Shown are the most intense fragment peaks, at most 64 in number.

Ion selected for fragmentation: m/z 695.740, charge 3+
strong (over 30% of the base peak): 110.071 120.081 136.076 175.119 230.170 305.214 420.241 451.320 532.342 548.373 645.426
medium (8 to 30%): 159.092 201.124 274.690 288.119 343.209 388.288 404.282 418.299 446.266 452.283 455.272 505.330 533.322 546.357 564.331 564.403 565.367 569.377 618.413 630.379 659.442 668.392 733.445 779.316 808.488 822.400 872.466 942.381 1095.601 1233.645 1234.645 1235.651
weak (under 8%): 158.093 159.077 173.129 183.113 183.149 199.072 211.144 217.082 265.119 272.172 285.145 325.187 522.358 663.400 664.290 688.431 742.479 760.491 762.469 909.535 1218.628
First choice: [TMTpro]-VQIYTADISEIPK[TMTpro]
Chance of being right: 99%
Modifications: a TMTpro tag on the N-terminus and a TMTpro tag on K13
Formula: C83[13C]14H159N17[15N]4O28
Share of listed intensity explained: 42%
Bond coverage: 8 of 12
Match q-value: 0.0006
Protein match: Histone-lysine N-methyltransferase NSD2 (NSD2, O96028)
Position in protein: 1003-1015
Protein's organism: Homo sapiens
Fragment assignments: y2 (548.373) | imm(Y) (136.076) | y1 (451.320) | b3 (645.426) | b2 (532.342) | tag ion (305.214) | b7 (1095.601) | b4 (808.488) | b1 (404.282) | internal TAD (288.119) | y2++ (274.690) | b5 (909.535)

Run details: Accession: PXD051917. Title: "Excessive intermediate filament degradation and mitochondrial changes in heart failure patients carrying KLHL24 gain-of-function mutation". The sample derives from Homo sapiens. Digestion enzyme: trypsin. Note that the data were acquired on Orbitrap Exploris 480 with HCD fragmentation.